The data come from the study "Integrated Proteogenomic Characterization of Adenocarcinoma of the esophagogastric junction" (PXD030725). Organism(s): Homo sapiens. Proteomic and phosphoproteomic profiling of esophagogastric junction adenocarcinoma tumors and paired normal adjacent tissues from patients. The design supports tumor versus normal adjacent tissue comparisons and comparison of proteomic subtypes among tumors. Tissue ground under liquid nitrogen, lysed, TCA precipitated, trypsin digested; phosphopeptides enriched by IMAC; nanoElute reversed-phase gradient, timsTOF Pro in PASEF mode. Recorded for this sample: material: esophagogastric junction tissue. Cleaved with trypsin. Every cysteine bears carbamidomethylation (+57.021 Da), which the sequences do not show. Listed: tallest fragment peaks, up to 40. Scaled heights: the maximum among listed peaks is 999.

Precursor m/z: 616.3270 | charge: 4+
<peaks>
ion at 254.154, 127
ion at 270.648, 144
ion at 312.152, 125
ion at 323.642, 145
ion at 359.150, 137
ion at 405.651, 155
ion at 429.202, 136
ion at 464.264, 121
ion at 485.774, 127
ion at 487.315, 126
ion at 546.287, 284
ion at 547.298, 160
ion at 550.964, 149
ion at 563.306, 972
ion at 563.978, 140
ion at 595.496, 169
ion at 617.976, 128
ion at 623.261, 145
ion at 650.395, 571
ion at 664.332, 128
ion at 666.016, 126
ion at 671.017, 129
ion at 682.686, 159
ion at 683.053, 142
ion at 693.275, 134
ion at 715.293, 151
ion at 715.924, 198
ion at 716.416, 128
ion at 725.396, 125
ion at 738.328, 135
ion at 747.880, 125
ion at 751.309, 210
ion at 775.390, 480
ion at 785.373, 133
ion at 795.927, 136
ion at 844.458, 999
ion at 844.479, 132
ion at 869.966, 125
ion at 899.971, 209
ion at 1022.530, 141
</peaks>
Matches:
* AFVVETQPCMPQTPHRPLILK, high, 90%
Molecular formula: C111H180N30O29S2 | Calculated monoisotopic mass: 2461.2974 Da | Precursor error: -7.5 ppm | Intensity explained: 50% | Cleavages seen: 7 of 20 | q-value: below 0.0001 | Protein match: Signal transducer and activator of transcription 2 (STAT2, P52630) | Precursor neutral mass: 2461.279 Da | Stretches of unproven order: A1-V4, T6-Q7, P11-T13, P14-K21
Peak identities:
ion	m/z
y8(2+)	487.315
b5	546.287
y14(3+)	563.306
y11(2+)	650.395
y17(3+)	682.686
y12(2+)	715.924
b7	775.390
y13(2+)	795.927
y14(2+)	844.458
y15-17(2+)	899.971